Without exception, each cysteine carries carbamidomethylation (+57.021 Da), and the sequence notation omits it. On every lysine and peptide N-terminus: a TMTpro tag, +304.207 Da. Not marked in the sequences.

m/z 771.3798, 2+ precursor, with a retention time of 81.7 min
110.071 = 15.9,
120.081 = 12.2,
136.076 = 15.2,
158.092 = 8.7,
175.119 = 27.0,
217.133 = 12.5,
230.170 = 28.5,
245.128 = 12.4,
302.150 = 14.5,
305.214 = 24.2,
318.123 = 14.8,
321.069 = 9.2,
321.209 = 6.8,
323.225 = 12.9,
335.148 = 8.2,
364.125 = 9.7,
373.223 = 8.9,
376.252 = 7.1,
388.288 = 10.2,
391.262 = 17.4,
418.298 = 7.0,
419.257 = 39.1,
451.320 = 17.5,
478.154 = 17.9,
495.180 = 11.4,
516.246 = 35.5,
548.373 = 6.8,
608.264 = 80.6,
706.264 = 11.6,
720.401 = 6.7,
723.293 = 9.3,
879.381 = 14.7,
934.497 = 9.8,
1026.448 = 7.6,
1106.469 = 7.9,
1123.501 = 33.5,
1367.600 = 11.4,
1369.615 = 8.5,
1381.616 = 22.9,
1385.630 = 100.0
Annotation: [(175.119, "y1 +R"), (335.148, "y2 +C"), (495.180, "y3 +C"), (608.264, "y4 +I"), (723.293, "y5 +D"), (879.381, "y7 +GV"), (1026.448, "y8 +F"), (1123.501, "y9 +P"), (419.257, "b1 +N"), (720.401, "b4 +PFG"), (934.497, "b6 +VD"), (158.092, "y1-NH3"), (318.123, "y2-NH3"), (478.154, "y3-NH3"), (706.264, "y5-NH3"), (1106.469, "y9-NH3"), (391.262, "a1"), (217.133, "PF-CO internal"), (245.128, "PF internal"), (302.150, "PFG internal"), (321.069, "CC internal"), (516.246, "PFGVD internal"), (120.081, "imm F"), (305.214, "cleaved tag")]
Peptide candidates:
1. NPFGVDICCR 99%
Mods: only the fixed ones | Explained intensity: 61% | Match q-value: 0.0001 | Protein match: Carbohydrate sulfotransferase 11 (Chst11, Q9JME2) | Position in protein: 44-53

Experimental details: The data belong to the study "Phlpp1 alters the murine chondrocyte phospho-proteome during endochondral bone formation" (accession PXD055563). Organism: Mus musculus. Conditions of this sample: material: chondrocytes; extract: total protein (unenriched); fraction: 08. Protein digestion was performed with trypsin. Spectra from Orbitrap Fusion Lumos.